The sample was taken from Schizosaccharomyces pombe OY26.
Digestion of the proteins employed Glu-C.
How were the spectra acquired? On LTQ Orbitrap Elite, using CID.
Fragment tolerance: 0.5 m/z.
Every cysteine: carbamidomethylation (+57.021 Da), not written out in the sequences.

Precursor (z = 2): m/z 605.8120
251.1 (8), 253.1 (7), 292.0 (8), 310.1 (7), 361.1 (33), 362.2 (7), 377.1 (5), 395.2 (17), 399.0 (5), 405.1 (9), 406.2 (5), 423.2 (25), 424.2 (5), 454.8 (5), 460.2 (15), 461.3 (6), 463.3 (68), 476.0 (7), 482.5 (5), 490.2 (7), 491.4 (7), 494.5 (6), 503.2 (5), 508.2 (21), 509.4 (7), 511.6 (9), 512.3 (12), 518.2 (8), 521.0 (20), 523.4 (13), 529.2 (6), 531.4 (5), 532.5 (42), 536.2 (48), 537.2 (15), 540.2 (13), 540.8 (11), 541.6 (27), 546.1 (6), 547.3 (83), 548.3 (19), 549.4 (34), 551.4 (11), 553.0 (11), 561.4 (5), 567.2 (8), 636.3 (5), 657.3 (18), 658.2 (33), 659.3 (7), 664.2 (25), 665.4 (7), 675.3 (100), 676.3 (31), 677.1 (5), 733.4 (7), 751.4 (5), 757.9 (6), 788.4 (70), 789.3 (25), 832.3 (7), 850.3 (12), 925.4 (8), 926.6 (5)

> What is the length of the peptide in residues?
Residue count: 11.

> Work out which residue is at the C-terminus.
Glutamate (E).

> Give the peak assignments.
361.1 → y3
362.2 → y3 iso1
395.2 → a4
405.1 → b4-18
423.2 → b4
424.2 → b4 iso1
460.2 → y4
461.3 → y4 iso1
463.3 → y8^2
508.2 → a5
518.2 → b5-18
529.2 → y5-18
532.5 → b10^2
536.2 → b5
537.2 → b5 iso1
540.2 → y10-18^2
547.3 → y5
548.3 → y5 iso1
549.4 → y10^2
657.3 → y6-18
658.2 → y6-17
659.3 → y6-17 iso1
664.2 → b6
665.4 → b6 iso1
675.3 → y6
676.3 → y6 iso1
733.4 → b7-18
751.4 → b7
788.4 → y7
789.3 → y7 iso1
832.3 → b8-18
850.3 → b8
925.4 → y8
926.6 → y8 iso1

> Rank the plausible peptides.
IGDHLQSVGRE (very high)

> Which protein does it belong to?
Adenylosuccinate synthetase (ade2, Q02787), residues 295 to 305.

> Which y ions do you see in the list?
y3, y4, y5, y6, y7, y8 and y10.